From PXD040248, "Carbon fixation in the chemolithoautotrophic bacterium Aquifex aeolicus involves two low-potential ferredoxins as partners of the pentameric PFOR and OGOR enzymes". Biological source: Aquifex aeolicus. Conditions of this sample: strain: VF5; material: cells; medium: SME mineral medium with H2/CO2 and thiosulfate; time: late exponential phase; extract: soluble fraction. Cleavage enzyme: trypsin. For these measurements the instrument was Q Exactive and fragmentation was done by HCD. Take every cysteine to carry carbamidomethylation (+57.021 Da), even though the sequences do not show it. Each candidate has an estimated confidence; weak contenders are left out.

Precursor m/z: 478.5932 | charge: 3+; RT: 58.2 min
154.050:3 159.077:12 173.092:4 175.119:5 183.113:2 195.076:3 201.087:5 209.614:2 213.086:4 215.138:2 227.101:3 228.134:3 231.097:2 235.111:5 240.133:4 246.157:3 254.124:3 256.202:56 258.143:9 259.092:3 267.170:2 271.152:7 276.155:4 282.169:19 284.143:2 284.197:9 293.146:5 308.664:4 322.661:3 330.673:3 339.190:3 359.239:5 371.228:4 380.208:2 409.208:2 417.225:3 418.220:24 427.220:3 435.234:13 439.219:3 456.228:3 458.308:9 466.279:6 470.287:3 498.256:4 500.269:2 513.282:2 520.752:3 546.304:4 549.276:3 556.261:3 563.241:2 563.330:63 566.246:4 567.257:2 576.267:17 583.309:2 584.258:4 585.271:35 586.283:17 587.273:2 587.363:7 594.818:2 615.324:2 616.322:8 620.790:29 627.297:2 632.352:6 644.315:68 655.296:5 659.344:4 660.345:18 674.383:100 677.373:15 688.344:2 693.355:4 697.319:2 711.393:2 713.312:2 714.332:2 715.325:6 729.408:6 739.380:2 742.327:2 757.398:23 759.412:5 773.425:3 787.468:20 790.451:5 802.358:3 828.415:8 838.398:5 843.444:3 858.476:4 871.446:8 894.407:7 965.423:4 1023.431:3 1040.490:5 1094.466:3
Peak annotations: y3 466.279; y4 563.330; y4++ 282.169; y5 677.373; y5++ 339.190; y6 790.451; b2 271.152; b3 418.220; b3++ 209.614; b4++ 258.143; b5 644.315; b5++ 322.661; b6 757.398; b7 871.446; y4-NH3 546.304; y5-NH3 660.345; y5-NH3++ 330.673; y6-NH3 773.425; y8-NH3++ 500.269; b2-NH3 254.124; b7-H2O++ 427.220; a5 616.322; a6 729.408; a7 843.444; PYR internal 417.225
Peptide matches:
  NRFPELNPYRK (firm)
Formula: C65H100N20O17; Monoisotopic mass: 1432.7575 Da; Share of listed intensity explained: 36%; Bond coverage: 7 of 10; Protein: Uncharacterized protein (aq_644, O66885); Residues: 32-42; Organism: Aquifex aeolicus